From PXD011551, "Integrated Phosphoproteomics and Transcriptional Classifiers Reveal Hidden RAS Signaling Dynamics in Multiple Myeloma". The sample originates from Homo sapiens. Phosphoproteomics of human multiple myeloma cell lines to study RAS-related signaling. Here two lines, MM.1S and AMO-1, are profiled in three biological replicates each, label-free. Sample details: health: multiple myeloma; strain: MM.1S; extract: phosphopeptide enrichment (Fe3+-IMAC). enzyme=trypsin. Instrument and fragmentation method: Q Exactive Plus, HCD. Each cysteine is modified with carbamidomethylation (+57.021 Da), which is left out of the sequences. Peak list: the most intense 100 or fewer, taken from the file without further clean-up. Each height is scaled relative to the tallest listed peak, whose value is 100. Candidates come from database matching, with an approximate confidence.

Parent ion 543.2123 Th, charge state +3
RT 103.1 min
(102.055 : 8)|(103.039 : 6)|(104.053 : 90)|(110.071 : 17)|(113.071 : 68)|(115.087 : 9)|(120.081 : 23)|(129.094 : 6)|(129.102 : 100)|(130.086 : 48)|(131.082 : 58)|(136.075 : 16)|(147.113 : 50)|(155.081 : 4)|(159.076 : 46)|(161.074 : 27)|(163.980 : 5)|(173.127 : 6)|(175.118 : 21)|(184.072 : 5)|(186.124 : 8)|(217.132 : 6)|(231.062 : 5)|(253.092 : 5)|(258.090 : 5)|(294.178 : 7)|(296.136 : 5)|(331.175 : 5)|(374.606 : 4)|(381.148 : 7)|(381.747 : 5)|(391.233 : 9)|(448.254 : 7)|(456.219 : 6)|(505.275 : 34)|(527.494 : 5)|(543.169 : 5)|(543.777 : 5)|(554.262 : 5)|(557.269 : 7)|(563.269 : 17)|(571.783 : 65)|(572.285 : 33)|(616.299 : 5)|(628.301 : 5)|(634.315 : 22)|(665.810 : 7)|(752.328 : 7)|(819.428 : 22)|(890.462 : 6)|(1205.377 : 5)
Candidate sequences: {"TGMGS[+79.9663]GS[+79.9663]AGKEGGPFK": "95%"}
Chemical formula: C61H100N18O28P2S; Calculated mass: 1626.6150 Da; Protein match: C2 domain-containing protein 5 (C2CD5, Q86YS7); Taxon: Homo sapiens; Measured neutral mass: 1626.615 Da
Peak labels:
102.055  imm. E
104.053  imm. M
120.081  imm. F
129.102  y1-H2O
130.086  y1-NH3
131.082  a2
147.113  y1
155.081  GP internal
159.076  b2
186.124  GK internal
294.178  y2
391.233  y3
448.254  y4
505.275  y5
616.299  y6-H2O
634.315  y6
819.428  y8
890.462  y9